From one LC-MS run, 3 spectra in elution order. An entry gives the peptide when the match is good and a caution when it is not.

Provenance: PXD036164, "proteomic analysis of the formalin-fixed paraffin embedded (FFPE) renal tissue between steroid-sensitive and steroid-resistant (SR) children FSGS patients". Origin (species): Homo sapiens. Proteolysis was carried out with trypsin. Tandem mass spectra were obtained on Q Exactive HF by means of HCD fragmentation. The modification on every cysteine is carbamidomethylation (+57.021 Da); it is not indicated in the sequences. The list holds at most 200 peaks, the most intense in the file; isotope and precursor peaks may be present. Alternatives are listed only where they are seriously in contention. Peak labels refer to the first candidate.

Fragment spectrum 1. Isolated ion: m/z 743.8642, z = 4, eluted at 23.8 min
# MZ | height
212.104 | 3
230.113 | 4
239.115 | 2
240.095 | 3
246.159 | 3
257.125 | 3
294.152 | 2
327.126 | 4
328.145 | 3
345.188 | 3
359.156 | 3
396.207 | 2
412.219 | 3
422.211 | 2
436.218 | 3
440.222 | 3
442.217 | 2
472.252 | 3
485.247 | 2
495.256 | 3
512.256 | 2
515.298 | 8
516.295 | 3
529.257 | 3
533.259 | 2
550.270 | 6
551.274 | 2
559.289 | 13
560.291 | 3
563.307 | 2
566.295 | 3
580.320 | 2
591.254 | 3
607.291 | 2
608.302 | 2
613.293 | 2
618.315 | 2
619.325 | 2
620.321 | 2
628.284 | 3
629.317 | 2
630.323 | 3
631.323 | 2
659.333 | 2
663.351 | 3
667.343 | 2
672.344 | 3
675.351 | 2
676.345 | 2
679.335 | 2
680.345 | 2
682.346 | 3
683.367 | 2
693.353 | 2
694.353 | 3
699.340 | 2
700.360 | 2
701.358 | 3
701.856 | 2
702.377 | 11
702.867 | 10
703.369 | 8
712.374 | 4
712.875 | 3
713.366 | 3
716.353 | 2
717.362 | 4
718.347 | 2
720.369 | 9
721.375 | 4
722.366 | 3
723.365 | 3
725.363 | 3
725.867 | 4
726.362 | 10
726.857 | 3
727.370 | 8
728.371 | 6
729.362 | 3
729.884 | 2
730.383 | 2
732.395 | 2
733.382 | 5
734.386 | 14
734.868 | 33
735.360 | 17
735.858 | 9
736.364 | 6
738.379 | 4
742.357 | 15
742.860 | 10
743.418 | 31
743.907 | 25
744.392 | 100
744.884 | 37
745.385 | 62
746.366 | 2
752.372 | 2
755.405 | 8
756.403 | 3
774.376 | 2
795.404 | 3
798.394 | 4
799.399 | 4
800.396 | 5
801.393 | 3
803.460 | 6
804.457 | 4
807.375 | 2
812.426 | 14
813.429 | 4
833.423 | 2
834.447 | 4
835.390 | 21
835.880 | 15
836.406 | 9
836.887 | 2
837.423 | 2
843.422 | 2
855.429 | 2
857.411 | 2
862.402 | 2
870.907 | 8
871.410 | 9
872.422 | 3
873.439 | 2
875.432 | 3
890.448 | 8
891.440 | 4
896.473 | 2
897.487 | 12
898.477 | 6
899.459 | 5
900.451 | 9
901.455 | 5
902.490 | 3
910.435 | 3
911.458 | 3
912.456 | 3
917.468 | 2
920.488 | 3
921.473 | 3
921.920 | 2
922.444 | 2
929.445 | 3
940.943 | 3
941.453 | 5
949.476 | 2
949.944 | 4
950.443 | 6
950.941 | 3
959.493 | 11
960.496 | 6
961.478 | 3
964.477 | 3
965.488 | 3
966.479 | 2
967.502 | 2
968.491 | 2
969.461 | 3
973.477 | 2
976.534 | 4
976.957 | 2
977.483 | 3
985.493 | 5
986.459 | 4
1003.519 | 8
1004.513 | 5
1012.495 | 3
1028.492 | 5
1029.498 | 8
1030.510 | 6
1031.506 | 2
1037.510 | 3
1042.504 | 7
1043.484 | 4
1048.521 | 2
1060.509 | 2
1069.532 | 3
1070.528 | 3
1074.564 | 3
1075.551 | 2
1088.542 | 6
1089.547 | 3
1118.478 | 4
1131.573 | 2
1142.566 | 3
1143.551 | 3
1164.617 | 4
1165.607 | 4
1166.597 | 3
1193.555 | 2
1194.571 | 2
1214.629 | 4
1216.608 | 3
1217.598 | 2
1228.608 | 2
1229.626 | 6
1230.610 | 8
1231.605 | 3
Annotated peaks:
345.188 → y3 +P(+15.99)GR
515.298 → y5 +GL
630.323 → y6 +D
717.362 → y7 +S
774.376 → y8 +G
436.218 → y9++ +P
985.493 → y10 +N
1042.504 → y11 +G
835.390 → y17++
870.907 → y18++ +A
949.944 → y20++ +GT
422.211 → b5
550.270 → b6 +Q
607.291 → b7 +G
720.369 → b8 +L
833.423 → b9 +P(+15.99)
890.448 → b10 +G
1003.519 → b11 +L
1074.564 → b12 +A
1131.573 → b13 +G
613.293 → y6-NH3
699.340 → y7-H2O
862.402 → y18-NH3++
940.943 → y20-H2O++
976.957 → y21-NH3++
702.377 → b8-H2O
1214.629 → b14-H2O
899.459 → b20-H2O++
212.104 → int(AGT-H2O)
230.113 → int(AGT)
359.156 → int(TAGE)
412.219 → int(QGLP(+15.99))
566.295 → int(P(+15.99)GPQGL)
551.274 → b6 13C
631.323 → y6 13C
721.375 → b8 13C
871.410 → y18++ 13C
941.453 → y20-H2O++ 13C
950.443 → y20++ 13C
950.941 → y20++ 13C2
Candidate: GPP(+15.99)GPQGLP(+15.99)GLAGTAGEP(+15.99)GRDGNPGSDGLP(+15.99)GR
Confidence: 35%
Runners-up: something else (65%)
Measured neutral mass: 2971.428 Da

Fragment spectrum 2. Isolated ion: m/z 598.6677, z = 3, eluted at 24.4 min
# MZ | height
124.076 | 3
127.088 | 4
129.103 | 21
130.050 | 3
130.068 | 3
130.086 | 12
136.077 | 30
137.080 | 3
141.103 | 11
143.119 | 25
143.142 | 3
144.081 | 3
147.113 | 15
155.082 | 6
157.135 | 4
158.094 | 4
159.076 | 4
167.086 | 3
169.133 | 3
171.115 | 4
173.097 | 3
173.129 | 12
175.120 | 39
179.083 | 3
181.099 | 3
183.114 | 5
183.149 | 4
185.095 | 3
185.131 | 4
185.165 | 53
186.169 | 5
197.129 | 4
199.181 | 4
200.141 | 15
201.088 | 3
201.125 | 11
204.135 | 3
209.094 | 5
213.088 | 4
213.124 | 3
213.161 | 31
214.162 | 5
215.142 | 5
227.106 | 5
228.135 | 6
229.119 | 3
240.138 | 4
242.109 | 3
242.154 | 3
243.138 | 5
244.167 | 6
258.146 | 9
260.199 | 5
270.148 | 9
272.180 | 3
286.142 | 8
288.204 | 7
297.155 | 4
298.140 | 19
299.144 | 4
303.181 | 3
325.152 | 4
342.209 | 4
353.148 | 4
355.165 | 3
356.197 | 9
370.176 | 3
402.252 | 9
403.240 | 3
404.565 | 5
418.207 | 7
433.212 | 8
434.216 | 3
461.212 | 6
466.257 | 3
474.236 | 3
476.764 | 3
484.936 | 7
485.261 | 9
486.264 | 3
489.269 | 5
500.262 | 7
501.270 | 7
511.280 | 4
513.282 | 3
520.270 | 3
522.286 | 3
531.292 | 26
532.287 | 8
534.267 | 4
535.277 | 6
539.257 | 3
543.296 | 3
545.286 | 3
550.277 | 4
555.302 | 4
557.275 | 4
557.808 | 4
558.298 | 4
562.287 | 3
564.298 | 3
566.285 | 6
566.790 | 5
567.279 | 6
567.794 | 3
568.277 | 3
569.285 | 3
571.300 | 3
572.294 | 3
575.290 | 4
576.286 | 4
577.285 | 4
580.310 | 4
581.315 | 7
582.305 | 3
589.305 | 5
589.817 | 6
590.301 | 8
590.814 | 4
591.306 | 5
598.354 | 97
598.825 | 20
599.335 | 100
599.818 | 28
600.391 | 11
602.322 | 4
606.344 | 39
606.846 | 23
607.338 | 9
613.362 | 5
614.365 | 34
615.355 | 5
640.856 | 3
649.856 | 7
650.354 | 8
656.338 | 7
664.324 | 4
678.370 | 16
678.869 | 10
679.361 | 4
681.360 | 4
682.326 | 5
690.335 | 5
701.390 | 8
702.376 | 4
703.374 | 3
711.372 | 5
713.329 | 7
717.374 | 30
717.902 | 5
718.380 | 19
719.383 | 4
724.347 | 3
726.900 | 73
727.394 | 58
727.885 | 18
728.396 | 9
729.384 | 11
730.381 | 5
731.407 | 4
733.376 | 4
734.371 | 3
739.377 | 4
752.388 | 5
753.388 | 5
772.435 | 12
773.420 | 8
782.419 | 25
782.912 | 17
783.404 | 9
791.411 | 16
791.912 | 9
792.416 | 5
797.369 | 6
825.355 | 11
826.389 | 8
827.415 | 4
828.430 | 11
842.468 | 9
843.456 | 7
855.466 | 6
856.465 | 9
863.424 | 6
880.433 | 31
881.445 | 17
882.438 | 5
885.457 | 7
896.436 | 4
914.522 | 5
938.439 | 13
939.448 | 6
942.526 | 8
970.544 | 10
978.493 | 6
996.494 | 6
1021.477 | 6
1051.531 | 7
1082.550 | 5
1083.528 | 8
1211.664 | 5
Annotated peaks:
175.120 → y1 +R
418.207 → y4 +AGD
531.292 → y5 +L
701.390 → y7 +GL
772.435 → y8 +A
557.808 → y11++ +AEK(+14.02)
1211.664 → y12 +P
606.344 → y12++
649.856 → y13++ +S
678.370 → y14++ +G
726.900 → y15++ +P
484.936 → y15+++
791.411 → y16++ +E
213.161 → b2 +LV
342.209 → b3 +E
880.433 → b9
158.094 → y1-NH3
513.282 → y5-H2O
640.856 → y13-H2O++
717.902 → y15-H2O++
782.419 → y16-H2O++
185.165 → a2
298.140 → int(PAE)
186.169 → a2 13C
299.144 → int(PAE) 13C
606.846 → y12++ 13C
650.354 → y13++ 13C
678.869 → y14++ 13C
791.912 → y16++ 13C
792.416 → y16++ 13C2
Candidate: LVEPGSPAEK(+14.02)AGLLAGDR
Confidence: 65%
Runners-up: LVEPGSPAE(+14.02)KAGLLAGDR (20%); something else (15%)
Too few site-determining ions to place the modification firmly.
Measured neutral mass: 1792.981 Da

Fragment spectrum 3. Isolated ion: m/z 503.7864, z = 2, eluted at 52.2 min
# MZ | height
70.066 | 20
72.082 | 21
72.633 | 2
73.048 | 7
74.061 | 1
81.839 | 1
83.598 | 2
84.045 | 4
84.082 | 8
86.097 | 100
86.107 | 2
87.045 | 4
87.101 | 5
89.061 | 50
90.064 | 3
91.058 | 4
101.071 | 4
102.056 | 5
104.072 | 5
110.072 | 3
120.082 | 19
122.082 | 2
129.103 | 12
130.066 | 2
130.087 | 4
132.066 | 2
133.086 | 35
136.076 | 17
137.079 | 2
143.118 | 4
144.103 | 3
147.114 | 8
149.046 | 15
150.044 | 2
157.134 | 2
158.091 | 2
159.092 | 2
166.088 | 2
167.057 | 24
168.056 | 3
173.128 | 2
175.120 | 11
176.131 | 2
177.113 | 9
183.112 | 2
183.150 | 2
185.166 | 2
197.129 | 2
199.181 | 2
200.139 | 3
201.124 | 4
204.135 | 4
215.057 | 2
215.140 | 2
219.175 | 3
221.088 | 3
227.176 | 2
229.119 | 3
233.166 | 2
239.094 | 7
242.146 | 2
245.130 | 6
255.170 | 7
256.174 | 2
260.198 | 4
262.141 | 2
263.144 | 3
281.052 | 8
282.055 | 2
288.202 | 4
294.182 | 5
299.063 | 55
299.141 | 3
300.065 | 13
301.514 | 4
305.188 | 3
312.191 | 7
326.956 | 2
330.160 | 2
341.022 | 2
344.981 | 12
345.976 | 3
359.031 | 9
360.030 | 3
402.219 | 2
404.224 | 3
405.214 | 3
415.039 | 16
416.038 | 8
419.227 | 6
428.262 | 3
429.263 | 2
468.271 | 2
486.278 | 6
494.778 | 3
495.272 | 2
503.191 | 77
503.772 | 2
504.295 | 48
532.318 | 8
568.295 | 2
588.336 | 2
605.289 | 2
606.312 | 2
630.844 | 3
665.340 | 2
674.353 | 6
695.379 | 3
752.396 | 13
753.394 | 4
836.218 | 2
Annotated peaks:
147.114 → y1 +K
204.135 → y2 +G
305.188 → y3 +T
419.227 → y4 +N
532.318 → y5 +I
695.379 → y6 +Y
752.396 → y7 +G
255.170 → b2 +(+27.99)-IL
312.191 → b3 +G
588.336 → b5 +YI
129.103 → y1-H2O
130.087 → y1-NH3
294.182 → b3-H2O
227.176 → a2
494.778 → precursor-H2O++
495.272 → precursor-NH3++
74.061 → imm T
84.082 → imm K-NH3
86.097 → imm L/I
136.076 → imm Y
87.101 → imm L/I 13C
137.079 → imm Y 13C
256.174 → b2 13C
753.394 → y7 13C
Candidate: (+27.99)-ILGYINTGK
Confidence: 70%
Runners-up: something else (30%)
Measured neutral mass: 1005.558 Da